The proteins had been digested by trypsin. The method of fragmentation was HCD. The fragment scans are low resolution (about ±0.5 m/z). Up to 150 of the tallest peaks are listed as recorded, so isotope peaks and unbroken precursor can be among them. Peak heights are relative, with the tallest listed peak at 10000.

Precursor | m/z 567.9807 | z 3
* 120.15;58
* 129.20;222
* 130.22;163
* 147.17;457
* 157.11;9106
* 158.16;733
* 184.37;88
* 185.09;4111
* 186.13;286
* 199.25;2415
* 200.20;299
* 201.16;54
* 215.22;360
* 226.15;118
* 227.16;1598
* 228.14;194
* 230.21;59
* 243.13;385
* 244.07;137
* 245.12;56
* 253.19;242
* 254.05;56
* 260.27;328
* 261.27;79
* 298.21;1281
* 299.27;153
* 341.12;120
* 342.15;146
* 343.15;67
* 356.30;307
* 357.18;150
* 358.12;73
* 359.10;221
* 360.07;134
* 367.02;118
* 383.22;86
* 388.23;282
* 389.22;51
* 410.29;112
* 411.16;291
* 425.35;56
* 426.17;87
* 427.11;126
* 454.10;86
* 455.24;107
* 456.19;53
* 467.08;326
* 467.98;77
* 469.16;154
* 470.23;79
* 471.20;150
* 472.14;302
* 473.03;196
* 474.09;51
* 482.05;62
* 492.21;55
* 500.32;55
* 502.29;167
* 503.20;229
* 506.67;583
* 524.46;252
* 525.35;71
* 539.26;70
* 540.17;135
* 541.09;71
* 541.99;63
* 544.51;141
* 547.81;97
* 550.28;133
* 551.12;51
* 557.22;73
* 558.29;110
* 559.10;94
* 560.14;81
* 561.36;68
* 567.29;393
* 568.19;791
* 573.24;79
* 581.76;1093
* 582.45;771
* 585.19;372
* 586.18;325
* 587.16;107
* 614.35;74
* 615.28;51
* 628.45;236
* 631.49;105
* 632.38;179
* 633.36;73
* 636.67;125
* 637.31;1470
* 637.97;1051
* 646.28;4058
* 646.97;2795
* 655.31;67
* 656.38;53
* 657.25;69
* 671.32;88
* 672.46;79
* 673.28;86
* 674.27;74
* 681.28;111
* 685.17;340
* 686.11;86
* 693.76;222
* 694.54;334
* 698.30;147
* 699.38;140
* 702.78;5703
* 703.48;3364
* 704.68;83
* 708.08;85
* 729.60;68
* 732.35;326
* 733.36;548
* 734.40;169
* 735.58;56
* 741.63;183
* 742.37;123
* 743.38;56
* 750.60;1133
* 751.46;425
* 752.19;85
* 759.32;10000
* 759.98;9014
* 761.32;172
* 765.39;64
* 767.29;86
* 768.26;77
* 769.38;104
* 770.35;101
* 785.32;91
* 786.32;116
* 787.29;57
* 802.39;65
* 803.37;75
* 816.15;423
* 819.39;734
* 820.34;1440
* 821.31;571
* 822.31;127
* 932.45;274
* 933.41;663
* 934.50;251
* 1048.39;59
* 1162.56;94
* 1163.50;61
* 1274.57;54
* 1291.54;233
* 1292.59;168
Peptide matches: {"AILLENDLSTEN[+0.9840]KLK": 0.75, "AILLEN[+0.9840]DLSTENKLK": 0.15}
The fragments leave the site open.
Observed mass: 1700.920 Da
Fragment matches, taking the likeliest candidate:
147.17 → y1
260.27 → y2
388.23 → y3
503.20 → y4
733.36 → y6
820.34 → y7
933.41 → y8
581.76 → y10^2
1291.54 → y11
646.28 → y11^2
702.78 → y12^2
759.32 → y13^2
816.15 → y14^2
185.09 → b2
298.21 → b3
411.16 → b4
243.13 → y2-17
750.60 → y13-18^2
157.11 → a2
637.31 → b6-17 or y11-18^2
389.22 → y3 13C
734.40 → y6 13C
821.31 → y7 13C
934.50 → y8 13C
1292.59 → y11 13C